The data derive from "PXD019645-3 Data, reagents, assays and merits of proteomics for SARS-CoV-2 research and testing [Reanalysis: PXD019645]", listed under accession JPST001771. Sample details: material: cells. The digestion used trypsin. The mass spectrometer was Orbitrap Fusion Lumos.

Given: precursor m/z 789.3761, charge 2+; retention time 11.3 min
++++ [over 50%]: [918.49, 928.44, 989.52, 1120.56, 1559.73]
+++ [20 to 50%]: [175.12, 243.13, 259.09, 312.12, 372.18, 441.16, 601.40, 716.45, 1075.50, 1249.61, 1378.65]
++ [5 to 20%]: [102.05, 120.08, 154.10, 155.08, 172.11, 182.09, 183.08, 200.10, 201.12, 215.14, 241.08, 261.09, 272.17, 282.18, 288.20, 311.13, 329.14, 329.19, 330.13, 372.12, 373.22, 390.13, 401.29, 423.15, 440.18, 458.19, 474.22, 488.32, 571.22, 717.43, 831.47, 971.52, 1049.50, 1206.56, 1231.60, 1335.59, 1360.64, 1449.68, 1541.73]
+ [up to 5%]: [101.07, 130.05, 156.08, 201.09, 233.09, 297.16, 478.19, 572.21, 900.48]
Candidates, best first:
1) QAEEMASDDLSLIR	near certain, 99%
Modified residues: none; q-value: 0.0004; Measured neutral mass: 1576.738 Da; Order not fixed by the main ion series: S7-D9
Peak annotations:
m/z 101.07: a1
m/z 102.05: imm E
m/z 172.11: a2
m/z 175.12: y1
m/z 182.09: b2-H2O
m/z 183.08: b2-NH3
m/z 200.10: b2
m/z 201.09: int. AE
m/z 201.12: int. LS
m/z 233.09: int. EM-CO
m/z 241.08: int. EE-H2O
m/z 259.09: int. EE
m/z 261.09: int. EM
m/z 288.20: y2
m/z 311.13: b3-H2O
m/z 312.12: b3-NH3
m/z 329.14: b3
m/z 330.13: int. AEE
m/z 372.12: int. EEM-H2O
m/z 390.13: int. EEM
m/z 401.29: y3
m/z 440.18: b4-H2O
m/z 441.16: b4-NH3
m/z 458.19: b4
m/z 488.32: y4
m/z 571.22: b5-H2O
m/z 572.21: b5-NH3
m/z 601.40: y5
m/z 900.48: y8-H2O
m/z 918.49: y8
m/z 971.52: y9-H2O
m/z 989.52: y9
m/z 1120.56: y10
m/z 1231.60: y11-H2O
m/z 1249.61: y11
m/z 1360.64: y12-H2O
m/z 1378.65: y12
m/z 1449.68: y13